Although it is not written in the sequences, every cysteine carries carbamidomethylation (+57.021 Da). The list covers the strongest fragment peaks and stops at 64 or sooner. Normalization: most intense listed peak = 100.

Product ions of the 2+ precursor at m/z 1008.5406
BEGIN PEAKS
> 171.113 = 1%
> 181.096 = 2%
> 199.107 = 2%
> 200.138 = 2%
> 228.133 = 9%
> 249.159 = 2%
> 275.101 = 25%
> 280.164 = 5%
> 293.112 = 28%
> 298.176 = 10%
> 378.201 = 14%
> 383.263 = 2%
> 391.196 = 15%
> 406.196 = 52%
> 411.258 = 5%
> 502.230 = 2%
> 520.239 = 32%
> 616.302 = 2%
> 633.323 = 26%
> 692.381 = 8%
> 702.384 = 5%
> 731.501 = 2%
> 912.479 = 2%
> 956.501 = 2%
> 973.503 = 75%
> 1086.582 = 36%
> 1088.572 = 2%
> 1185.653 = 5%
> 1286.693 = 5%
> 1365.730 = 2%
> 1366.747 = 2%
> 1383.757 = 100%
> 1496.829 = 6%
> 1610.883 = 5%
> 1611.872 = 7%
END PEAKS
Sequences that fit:
- (+42.01)-SYINLPTVLPSSPSK(+114.04)TR (99%)
Monoisotopic mass: 2015.0688 Da | Error: -1.0 ppm | Intensity explained: 96% | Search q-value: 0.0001 | Protein: Thymidine kinase, cytosolic (Tk1, P04184) | Protein positions: 2-18 | Organism: Mus musculus | Residues whose order the peaks leave open: S1-Y2, P10-S12, P13-R17
Peak annotations:
171.113: internal PT-28
181.096: internal PT-18
199.107: internal PT
200.138: internal IN-28
228.133: internal IN
275.101: b2-18
280.164: internal PTV-18
293.112: b2
298.176: internal PTV
378.201: a3
391.196: internal YIN
406.196: b3
411.258: internal LPTV
502.230: b4-18
520.239: b4
616.302: b5-17
633.323: b5
692.381: y12^2
702.384: y5
912.479: b8-18
973.503: y8
1086.582: y9
1185.653: y10
1286.693: y11
1365.730: y12-18
1383.757: y12
1496.829: y13
1610.883: y14

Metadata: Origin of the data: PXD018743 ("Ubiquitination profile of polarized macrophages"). The sample was sourced from Mus musculus. The sample: material: macrophages; treatment: lipopolysaccharide; extract: K-ε-GG ubiquitin remnant peptide enrichment. The enzyme used for digestion was trypsin. MS instrument: Q Exactive | fragmentation: HCD.